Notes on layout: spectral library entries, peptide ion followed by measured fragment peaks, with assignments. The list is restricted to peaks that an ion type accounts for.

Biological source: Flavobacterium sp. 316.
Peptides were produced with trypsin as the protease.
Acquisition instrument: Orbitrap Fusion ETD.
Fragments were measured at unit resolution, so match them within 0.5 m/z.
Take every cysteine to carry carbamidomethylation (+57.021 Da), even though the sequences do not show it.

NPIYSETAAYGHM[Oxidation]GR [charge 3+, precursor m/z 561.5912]
136.09 [100] "Imm-Y"
175.21 [24] "y1"
195.15 [25] "b2-NH3"
212.06 [19] "b2"
308.21 [39] "b3-NH3"
325.20 [33] "b3"
368.72 [16] "y6(2+)"
404.29 [14] "y7(2+)"
474.37 [31] "b9(2+)"
516.24 [20] "y4"
573.32 [39] "y5"
574.30 [16] "y5 M+1"
598.52 [25] "y11(2+)"
680.13 [15] "y12(2+)"
736.34 [47] "y6"
807.37 [31] "y7"
878.43 [21] "y8"
979.39 [15] "y9"
Probability correct: 99%

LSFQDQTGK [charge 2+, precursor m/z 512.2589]
120.24 [100] "Imm-F"
129.12 [68] "y1-H2O"
147.13 [21] "y1"
173.14 [92] "a2"
183.12 [15] "b2-H2O"
186.25 [16] "y2-H2O"
201.17 [43] "b2"
204.22 [34] "y2"
305.21 [69] "y3"
330.17 [17] "b3-H2O"
415.24 [19] "y4-H2O"
416.26 [27] "y4-NH3"
433.26 [34] "y4"
548.32 [98] "y5"
549.29 [28] "y5 M+1"
658.33 [24] "y6-H2O"
676.34 [67] "y6"
677.34 [28] "y6 M+1"
823.43 [93] "y7"
824.46 [29] "y7 M+1"
892.45 [14] "y8-H2O"
893.40 [16] "y8-NH3"
910.42 [86] "y8"
Probability correct: 99%

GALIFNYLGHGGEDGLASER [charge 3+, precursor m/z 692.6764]
120.28 [16] "Imm-F"
129.23 [21] "b2"
136.13 [27] "Imm-Y"
175.10 [26] "y1"
242.19 [100] "b3"
391.26 [22] "y3"
462.29 [18] "y4"
564.46 [21] "y11(2+)"
575.33 [17] "y5"
593.07 [31] "y12(2+)"
632.40 [37] "y6"
633.38 [13] "y6 M+1"
649.58 [30] "y13(2+)"
731.07 [25] "y14(2+)"
788.12 [42] "y15(2+)"
852.66 [24] "y16-H2O(2+)"
861.68 [86] "y16(2+)"
918.15 [28] "y17(2+)"
933.48 [18] "y9"
990.48 [51] "y10"
991.50 [26] "y10 M+1"
1127.59 [22] "y11"
1184.58 [57] "y12"
1185.60 [33] "y12 M+1"
Probability correct: 99%

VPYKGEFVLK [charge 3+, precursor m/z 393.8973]
120.20 [14] "Imm-F"
129.15 [100] "y1-H2O"
136.10 [31] "Imm-Y"
147.10 [50] "y1"
242.29 [7] "y2-H2O"
260.24 [33] "y2"
359.30 [9] "y3"
506.34 [10] "y4"
674.46 [9] "b6 or y6-H2O"
692.44 [28] "y6"
693.45 [11] "y6 M+1"
820.52 [17] "y7"
983.58 [9] "y8"
Probability correct: 99%